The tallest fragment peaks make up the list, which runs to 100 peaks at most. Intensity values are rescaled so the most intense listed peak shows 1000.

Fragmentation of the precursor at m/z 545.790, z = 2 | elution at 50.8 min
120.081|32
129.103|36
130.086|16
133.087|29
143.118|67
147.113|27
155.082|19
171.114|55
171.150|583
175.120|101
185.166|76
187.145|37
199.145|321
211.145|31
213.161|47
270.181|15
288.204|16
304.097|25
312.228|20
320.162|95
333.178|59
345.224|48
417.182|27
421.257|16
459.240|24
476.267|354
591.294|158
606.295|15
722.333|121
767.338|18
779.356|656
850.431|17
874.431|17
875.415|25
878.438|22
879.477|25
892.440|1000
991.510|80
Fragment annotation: y1 +R 175.120; y2 +L 288.204; y3 +G 345.224; y4 +M 476.267; y5 +D 591.294; y6 +M 722.333; y7 +G 779.356; y8 +L 892.440; y9 +V 991.510; b2 +VV 199.145; b3 +L 312.228; y4-17 459.240; y8-18 874.431; y8-17 875.415; a2 171.150; internal-LG-28 143.118; internal-LG 171.114; internal-VL-28 185.166; internal-VL 213.161; internal-VLG 270.181; internal-GMD 304.097; internal-LGMD 417.182
Suggested sequence: VVLGMDMGLR
Chance of being right: 0.90
Lower-ranked matches: n/a
Modified residues: none; Formula: C46H83N13O13S2; Share of listed intensity explained: 89%; Backbone bonds with an ion: 9 of 9; From protein: Peptidyl-prolyl cis-trans isomerase FKBP9 (FKBP9, O95302); Observed mass: 1089.565 Da; Residues the ladder does not order: none

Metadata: This one is from Homo sapiens. Acquired with HCD fragmentation.